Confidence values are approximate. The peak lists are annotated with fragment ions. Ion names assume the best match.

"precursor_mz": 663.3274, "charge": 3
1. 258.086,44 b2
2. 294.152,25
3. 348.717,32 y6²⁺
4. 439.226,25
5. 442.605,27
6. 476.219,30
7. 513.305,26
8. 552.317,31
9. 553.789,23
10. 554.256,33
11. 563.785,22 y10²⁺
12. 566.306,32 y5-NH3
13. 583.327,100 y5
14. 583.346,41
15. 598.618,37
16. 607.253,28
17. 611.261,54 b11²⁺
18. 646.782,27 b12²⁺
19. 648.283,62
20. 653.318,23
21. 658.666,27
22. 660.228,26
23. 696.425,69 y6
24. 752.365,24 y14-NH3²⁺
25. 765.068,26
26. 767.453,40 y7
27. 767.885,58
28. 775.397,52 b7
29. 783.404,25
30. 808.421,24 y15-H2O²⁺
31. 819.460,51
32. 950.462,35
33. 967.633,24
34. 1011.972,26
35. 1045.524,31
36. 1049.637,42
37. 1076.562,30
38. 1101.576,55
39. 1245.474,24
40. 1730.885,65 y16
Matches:
1. PC[Carbamidomethyl]PLHGISEDDAIASIHR (probable, 85%)
Modified residues: carbamidomethylation on C2; Precursor error: +1.1 ppm; Explained intensity: 40%; Cleavages seen: 6 of 17; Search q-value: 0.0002; From protein: 4-aminobutyrate aminotransferase GabT (gabT, P22256); Location: 172-189; Protein's organism: Escherichia coli; Measured neutral mass: 1986.960 Da; Termini: one end was not made by the enzyme

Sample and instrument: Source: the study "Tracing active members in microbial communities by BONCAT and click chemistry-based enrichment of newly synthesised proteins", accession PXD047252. The study's record names Saccharomyces cerevisiae and Escherichia coli str. K-12 substr. W3110. Proteolysis was carried out with trypsin. The experiment used Bruker Daltonics timsTOF series as its mass spectrometer.